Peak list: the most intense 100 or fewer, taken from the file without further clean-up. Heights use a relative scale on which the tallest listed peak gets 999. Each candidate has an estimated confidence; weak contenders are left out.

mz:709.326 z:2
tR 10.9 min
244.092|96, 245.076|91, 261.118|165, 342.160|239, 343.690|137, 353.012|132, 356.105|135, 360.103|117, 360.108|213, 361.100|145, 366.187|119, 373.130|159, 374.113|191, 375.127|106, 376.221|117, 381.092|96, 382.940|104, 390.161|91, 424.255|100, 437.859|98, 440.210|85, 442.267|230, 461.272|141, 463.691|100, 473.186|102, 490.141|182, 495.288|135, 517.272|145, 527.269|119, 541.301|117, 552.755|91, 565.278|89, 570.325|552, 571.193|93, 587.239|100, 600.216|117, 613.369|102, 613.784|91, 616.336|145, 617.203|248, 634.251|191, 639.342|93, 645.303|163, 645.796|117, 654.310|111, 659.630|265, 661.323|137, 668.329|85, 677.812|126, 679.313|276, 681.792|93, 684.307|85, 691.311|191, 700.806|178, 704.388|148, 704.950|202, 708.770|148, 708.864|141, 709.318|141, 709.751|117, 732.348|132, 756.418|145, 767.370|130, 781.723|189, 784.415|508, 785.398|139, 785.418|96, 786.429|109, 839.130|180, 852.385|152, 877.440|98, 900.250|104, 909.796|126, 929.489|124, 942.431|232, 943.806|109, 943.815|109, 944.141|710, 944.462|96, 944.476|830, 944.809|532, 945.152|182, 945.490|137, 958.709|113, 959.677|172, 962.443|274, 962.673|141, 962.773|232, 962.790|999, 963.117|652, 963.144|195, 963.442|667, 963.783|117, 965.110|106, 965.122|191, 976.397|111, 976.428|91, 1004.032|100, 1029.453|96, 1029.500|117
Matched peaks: 570.325 -> b5, 784.415 -> b7, 617.203 -> y5-NH3, 442.267 -> b4, 700.806 -> precursor-NH3++, 261.118 -> y2, 373.130 -> y3-NH3, 756.418 -> a7, 976.397 -> y8, 424.255 -> b4-H2O, 244.092 -> y2-NH3, 785.418 -> b7 13C, 390.161 -> y3, 668.329 -> b6-NH3
Candidate peptides:
  KEALQDVEDENQ (90%)
Mods: none | Elemental formula: C57H92N16O26 | Calculated mass: 1416.6369 Da | Intensity explained: 15% | Bonds covered: 5 of 11 | Protein: 14-3-3 protein epsilon (Ywhae, P62259) | Protein's organism: Mus musculus | Observed mass: 1416.637 Da | Order not fixed by the main ion series: K1-L4, D6-V7, E8-D9, N11-Q12

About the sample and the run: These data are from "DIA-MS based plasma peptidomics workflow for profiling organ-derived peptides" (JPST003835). Taxon: Mus musculus. Experimental condition: material: cerebellum; extract: endogenous peptide extract. Enzyme: none (no digestion step). The spectra were recorded on timsTOF HT.